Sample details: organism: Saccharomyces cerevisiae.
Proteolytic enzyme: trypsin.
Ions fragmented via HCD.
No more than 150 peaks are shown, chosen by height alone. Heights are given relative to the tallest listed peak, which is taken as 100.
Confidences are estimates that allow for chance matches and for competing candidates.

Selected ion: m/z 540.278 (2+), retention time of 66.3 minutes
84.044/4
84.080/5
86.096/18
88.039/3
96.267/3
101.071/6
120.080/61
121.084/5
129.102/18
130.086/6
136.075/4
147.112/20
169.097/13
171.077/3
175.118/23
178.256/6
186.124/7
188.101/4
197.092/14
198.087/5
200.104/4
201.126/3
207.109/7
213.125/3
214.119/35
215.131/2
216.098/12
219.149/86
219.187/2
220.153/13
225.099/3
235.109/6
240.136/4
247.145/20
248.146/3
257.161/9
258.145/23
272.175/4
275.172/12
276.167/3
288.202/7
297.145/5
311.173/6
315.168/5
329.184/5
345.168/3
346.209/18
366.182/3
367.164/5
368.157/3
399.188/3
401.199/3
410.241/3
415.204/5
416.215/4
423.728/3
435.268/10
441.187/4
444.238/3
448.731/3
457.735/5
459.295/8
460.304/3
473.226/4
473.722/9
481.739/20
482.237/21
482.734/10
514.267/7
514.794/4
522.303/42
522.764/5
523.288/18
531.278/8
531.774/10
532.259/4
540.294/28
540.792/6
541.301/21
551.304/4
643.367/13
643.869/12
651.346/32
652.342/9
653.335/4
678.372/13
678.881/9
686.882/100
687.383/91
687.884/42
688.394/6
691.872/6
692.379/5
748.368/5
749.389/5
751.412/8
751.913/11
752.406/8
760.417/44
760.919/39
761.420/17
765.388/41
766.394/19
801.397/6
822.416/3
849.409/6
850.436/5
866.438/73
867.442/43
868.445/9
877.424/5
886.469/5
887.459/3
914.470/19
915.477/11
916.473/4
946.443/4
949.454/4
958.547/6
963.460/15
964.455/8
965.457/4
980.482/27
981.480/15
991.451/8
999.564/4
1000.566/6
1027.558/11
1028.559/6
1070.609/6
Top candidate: VNTNESFIR
Confidence in the match: very strong
Modified residues: none; Monoisotopic mass: 1078.5407 Da; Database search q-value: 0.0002; Observed mass: 1078.541 Da; Residues the ladder does not order: none
Interpreted peaks:
mz,ion
84.044,Imm-E-H2O
86.096,Imm-L/I
120.080,Imm-F
121.084,Imm-F isotope
175.118,y1
186.124,a2
197.092,b2-NH3
214.119,b2
288.202,y2
315.168,b3
435.268,y3
481.739,y8-H2O^2
482.237,y8-H2O^2 isotope
522.303,y4
531.278,parent-H2O^2
651.346,y5
748.368,y6-NH3
765.388,y6
766.394,y6 isotope
849.409,y7-NH3
866.438,y7
867.442,y7 isotope
868.445,y7 2nd isotope
963.460,y8-NH3
980.482,y8
981.480,y8 isotope